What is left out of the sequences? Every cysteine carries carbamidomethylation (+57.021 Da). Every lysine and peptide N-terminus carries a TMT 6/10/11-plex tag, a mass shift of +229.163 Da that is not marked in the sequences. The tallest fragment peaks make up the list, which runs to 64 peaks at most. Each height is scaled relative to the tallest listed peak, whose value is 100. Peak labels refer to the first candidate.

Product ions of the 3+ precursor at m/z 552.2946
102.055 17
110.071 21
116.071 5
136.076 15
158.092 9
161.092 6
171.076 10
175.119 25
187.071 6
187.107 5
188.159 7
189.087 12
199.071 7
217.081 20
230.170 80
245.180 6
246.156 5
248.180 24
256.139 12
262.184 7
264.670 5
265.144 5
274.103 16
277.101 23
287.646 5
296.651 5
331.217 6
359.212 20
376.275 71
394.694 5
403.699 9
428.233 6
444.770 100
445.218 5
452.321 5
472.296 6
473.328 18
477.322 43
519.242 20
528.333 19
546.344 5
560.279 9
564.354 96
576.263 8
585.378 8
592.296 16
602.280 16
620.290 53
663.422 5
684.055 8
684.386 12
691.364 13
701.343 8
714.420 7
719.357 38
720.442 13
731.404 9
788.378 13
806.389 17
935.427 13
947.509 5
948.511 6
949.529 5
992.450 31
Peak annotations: y1 +K at 376.275; y2 +T at 477.322; y3 +S at 564.354; y4 +V at 663.422; y5 +G at 720.442; b1 +E at 359.212; b2 +C at 519.242; b3 +T at 620.290; b4 +V at 719.357; b5 +S at 806.389; b6 +E at 935.427; b7 +G at 992.450; y3-H2O at 546.344; b3-H2O at 602.280; b4-H2O at 701.343; b5-H2O at 788.378; a1 at 331.217; a3 at 592.296; a4 at 691.364; internal-ST-CO at 161.092; internal-ST-H2O at 171.076; internal-EG at 187.071; internal-VS at 187.107; internal-ST at 189.087; internal-SE-H2O at 199.071; internal-SE at 217.081; internal-SEG at 274.103; E immonium at 102.055; whole tag at 230.170
Match: ECTVSEGVSTK (prob. 0.99)
Mass error: -1.8 ppm | Intensity explained: 61% | Bonds covered: 10 of 10 | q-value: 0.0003 | Observed mass: 1653.862 Da

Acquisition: The biological source of the sample is Mus musculus. Recorded for this sample: material: CD4+ T cell blasts; extract: streptavidin affinity purification; mixed: p110δ-AviTag vs control pull-down, unstimulated vs TCR-stimulated. The peptides result from digestion with trypsin. Fragmentation was carried out by HCD, with Q Exactive Plus as the instrument.